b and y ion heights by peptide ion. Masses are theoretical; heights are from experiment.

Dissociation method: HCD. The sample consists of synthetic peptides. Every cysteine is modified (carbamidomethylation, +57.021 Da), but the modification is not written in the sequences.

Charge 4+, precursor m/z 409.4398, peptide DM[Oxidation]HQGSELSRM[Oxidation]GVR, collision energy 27
175.119	6	y1
263.070	1	b2
264.597	5	b4++
278.825	4	y7+++
293.108	2	b5++
317.676	4	y5++
331.209	5	y3
336.624	2	b6++
350.850	1	y9+++
361.192	81	y6++
400.129	7	b3
417.734	100	y7++
458.230	22	y12+++
478.244	1	y4
482.256	71	y8++
507.242	8	y13+++
525.772	25	y9++
528.187	2	b4
554.282	17	y10++
585.209	6	b5
618.312	7	y11++
672.241	4	b6
801.283	4	b7

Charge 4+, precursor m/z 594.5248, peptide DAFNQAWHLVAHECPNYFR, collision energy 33
175.119	78	y1
187.071	79	b2
322.187	18	y2
334.140	7	b3
348.677	15	y5++
485.251	9	y3
514.914	27	y12+++
561.743	29	y8++
576.940	19	y13+++
597.261	23	y9++
599.294	11	y4
600.619	13	y14+++
643.306	15	y15+++
646.796	23	y10++
681.320	68	y16+++
696.346	100	y5
703.338	43	y11++
730.343	55	y17+++
771.867	93	y12++
856.377	61	y6
864.907	58	y13++
900.425	56	y14++
985.420	42	y7
1027.452	15	b17++
1122.479	19	y8
1292.584	16	y10

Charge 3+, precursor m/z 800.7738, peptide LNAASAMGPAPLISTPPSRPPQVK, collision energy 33
147.113	6	y1
228.134	64	b2
246.181	3	y2
299.171	65	b3
370.208	8	b4
454.769	2	y8++
457.241	4	b5
471.293	2	y4
503.296	18	y9++
528.278	7	b6
553.819	2	y10++
568.345	15	y5
597.336	3	y11++
653.878	5	y12++
659.318	2	b7
724.446	2	y6
758.946	36	y14++
842.991	16	y16++
871.502	30	y17++
884.429	3	b10
908.531	13	y8
937.022	13	y18++
972.540	11	y19++
1005.584	100	y9
1016.056	8	y20++
1051.575	3	y21++
1094.566	2	b12
1106.632	19	y10
1193.664	53	y11
1306.748	18	y12
1419.832	4	y13
1516.885	22	y14
1587.922	2	y15
1684.974	2	y16

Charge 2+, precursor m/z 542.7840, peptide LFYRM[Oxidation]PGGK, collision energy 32
147.113	47	y1
204.134	41	y2
261.156	68	y3
261.160	68	b2
358.208	53	y4
364.183	7	b5++
412.708	32	y7++
412.710	32	b6++
424.223	2	b3
486.242	85	y8++
505.244	10	y5
580.324	30	b4
661.345	21	y6
727.360	24	b5
824.408	100	y7
824.412	100	b6
881.434	18	b7
938.455	20	b8
971.477	36	y8

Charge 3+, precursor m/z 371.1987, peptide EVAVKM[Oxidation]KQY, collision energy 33
182.081	100	y1
310.140	31	y2
357.186	74	y5++
401.728	23	b7++
406.720	64	y6++
438.235	37	y3
442.239	65	y7++
585.270	40	y4
713.365	74	y5

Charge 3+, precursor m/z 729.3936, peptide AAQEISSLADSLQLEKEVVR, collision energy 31
143.081	55	b2
175.119	40	y1
271.140	70	b3
274.187	8	y2
373.256	19	y3
400.183	100	b4
500.793	5	y8++
502.298	19	y4
513.267	21	b5
600.299	11	b6
600.851	19	y10++
630.393	20	y5
658.364	15	y11++
693.883	39	y12++
750.425	24	y13++
759.436	25	y6
793.941	28	y14++
837.457	63	y15++
872.520	45	y7
893.999	21	y16++
958.520	12	y17++
1000.579	23	y8
1113.663	8	y9
1200.695	11	y10
1315.722	13	y11
1386.759	8	y12

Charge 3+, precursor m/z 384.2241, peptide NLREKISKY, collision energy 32
182.081	75	y1
199.108	8	y3++
228.134	7	b2
255.650	7	y4++
310.176	61	y2
377.732	19	b6++
384.235	29	b3
397.208	100	y3
421.248	7	b7++
462.269	43	y7++
485.296	33	b8++
510.292	55	y4
513.278	33	b4
518.811	67	y8++
638.387	5	y5
641.373	76	b5
754.457	20	b6
841.489	8	b7

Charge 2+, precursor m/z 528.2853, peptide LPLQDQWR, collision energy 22
175.119	2	y1
211.144	11	b2
324.228	5	b3
361.198	2	y2
366.675	1	y5++
423.217	10	y6++
452.287	4	b4
471.743	100	y7++
489.257	7	y3
567.314	5	b5
604.284	9	y4
695.372	1	b6
732.342	12	y5
845.426	15	y6
881.452	1	b7
942.479	5	y7

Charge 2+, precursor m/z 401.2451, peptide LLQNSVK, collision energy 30
147.113	81	y1
227.175	18	b2
246.181	11	y2
288.161	6	y5++
447.256	19	y4
575.315	99	y5
688.399	100	y6